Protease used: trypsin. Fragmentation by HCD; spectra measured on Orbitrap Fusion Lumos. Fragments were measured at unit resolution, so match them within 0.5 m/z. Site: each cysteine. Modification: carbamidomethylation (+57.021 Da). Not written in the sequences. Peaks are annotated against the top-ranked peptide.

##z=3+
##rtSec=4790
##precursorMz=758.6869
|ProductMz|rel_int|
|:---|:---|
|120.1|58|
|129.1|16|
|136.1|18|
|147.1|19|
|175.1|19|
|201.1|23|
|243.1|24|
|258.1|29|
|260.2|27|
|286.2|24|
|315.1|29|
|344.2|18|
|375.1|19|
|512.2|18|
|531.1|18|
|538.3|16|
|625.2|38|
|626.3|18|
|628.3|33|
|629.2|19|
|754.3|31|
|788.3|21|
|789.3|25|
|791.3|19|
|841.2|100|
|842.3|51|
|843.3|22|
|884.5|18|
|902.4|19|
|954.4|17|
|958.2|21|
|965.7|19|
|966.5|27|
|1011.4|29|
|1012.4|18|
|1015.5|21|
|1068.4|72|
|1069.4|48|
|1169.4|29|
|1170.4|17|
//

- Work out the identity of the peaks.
  147.1  y(1)+
260.2  y(2)+
375.1  y(3)+
538.3  y(4)+
625.2  y(5)+
754.3  y(6)+
841.2  y(7)+
954.4  y(8)+
1011.4  y(9)+
1068.4  y(10)+
1169.4  y(11)+
965.7  y(18)++
344.2  b(4)+
958.2  b(10)+
129.1  y(1)-H2O+
512.2  b(6)-H2O+
243.1  b(3)+ or y(2)-NH3+
120.1  imm(F)
136.1  imm(Y)
626.3  y(5)+ isotope
842.3  y(7)+ isotope
1012.4  y(9)+ isotope
1069.4  y(10)+ isotope
1170.4  y(11)+ isotope

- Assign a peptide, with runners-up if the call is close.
  GGQTGEALEDFTGGLSESYDLK
Confidence: 99%
Could also be: nothing close